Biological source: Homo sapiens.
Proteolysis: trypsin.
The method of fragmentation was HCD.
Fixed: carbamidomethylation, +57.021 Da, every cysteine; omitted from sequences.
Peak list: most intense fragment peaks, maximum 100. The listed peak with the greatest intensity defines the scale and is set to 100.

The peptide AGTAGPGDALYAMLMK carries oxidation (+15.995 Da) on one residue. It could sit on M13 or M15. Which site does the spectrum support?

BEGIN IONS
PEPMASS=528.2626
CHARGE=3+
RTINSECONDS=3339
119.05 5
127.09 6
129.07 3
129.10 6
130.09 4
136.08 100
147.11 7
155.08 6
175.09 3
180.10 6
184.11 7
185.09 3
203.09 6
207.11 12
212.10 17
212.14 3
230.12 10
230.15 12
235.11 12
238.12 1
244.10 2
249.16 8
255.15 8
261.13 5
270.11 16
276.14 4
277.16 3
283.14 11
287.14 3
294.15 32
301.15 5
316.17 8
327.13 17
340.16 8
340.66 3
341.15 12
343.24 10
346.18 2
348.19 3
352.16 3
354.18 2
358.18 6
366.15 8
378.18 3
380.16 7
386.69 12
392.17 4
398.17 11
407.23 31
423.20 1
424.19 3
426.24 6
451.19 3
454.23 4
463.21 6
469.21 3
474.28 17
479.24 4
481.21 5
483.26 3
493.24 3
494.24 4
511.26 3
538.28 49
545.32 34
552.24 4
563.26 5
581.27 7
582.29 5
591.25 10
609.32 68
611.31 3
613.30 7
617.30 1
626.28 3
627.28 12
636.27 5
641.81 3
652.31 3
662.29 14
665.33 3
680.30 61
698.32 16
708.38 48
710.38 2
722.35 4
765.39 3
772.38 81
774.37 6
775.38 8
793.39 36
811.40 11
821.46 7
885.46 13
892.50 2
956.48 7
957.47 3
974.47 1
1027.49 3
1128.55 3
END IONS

site: M15 | peptide: AGTAGPGDALYAMLM[Oxidation]K. For y2+ at 294.15 and y3+ at 407.23, M15 gives a match and placement on M13 gives none.

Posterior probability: 99%
Assigned peaks: 136.08 imm. Y, 772.38 y6+, 609.32 y5+, 680.30 b9-H2O+, 538.28 y4+, 708.38 y6-CH4SO+, 793.39 b10-H2O+, 545.32 y5-CH4SO+, 294.15 y2+, 407.23 y3+, 327.13 int(GPGD), 474.28 y4-CH4SO+, 212.10 b3-H2O+, 698.32 b9+, 270.11 int(PGD), 885.46 y7+, 235.11 int(YA), 207.11 int(YA-CO), 627.28 b8+, 341.15 int(PGDA), 230.15 y2-CH4SO+, 386.69 y6++, 811.40 b10+, 283.14 b4-H2O+, 230.12 b3+, 343.24 y3-CH4SO+, 249.16 int(LY-CO), 316.17 int(AML), 340.16 b5-H2O+, 366.15 int(YAM), 613.30 y11++, 147.11 y1+, 821.46 y7-CH4SO+, 127.09 int(GP-CO), 155.08 int(GP), 463.21 int(AMLM[Oxidation]), 129.10 y1-H2O+, 358.18 b5+, 203.09 int(AM), 301.15 b4+, 261.13 y4-NH3++, 494.24 b7-H2O+, 454.23 int(PGDAL), 479.24 int(LYAM), 130.09 y1-NH3+, 276.14 y2-H2O+, 392.17 int(MLM[Oxidation]), 277.16 int(LY), 378.18 y6-NH3++, 1128.55 y10+, 129.07 b2+, 287.14 int(GTAG), 641.81 y12++, 1027.49 b12-H2O+, 348.19 int(ALY), 175.09 int(AM-CO), 892.50 y8-CH4SO+, 974.47 b11+, 617.30 int(PGDALY)